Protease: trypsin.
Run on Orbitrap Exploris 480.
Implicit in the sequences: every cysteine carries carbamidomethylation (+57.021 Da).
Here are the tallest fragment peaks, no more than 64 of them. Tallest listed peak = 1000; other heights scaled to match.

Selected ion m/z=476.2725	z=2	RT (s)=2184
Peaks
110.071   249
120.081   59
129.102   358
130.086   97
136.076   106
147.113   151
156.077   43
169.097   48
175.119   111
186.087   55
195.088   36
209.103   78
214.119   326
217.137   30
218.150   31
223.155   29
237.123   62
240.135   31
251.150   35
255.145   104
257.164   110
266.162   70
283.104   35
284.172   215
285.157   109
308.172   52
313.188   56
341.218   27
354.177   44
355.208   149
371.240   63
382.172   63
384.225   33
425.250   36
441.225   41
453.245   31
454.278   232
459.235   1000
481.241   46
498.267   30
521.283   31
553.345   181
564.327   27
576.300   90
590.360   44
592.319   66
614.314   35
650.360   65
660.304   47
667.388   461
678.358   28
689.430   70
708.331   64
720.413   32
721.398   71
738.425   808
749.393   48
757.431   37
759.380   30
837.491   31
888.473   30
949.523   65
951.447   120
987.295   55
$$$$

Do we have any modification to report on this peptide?
Negative.

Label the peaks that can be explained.
m/z 147.11: y1
m/z 284.17: y2
m/z 355.21: y3
m/z 454.28: y4
m/z 553.35: y5
m/z 667.39: y6
m/z 738.43: y7
m/z 837.49: y8
m/z 214.12: b3
m/z 285.16: b4
m/z 498.27: b6
m/z 129.10: y1-H2O
m/z 130.09: y1-NH3
m/z 266.16: y2-H2O
m/z 721.40: y7-NH3
m/z 382.17: b5-NH3
m/z 481.24: b6-NH3
m/z 650.36: b8-H2O
m/z 186.09: int AN
m/z 209.10: int AH
m/z 308.17: int VAH
m/z 313.19: int NVV
m/z 384.23: int VANV
m/z 110.07: immonium H

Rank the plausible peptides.
GGVANVVAHK
Posterior probability: 99%

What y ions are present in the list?
y1, y2, y3, y4, y5, y6, y7 and y8.

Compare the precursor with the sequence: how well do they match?
The theoretical m/z is 476.2722, which gives an error of +0.7 ppm.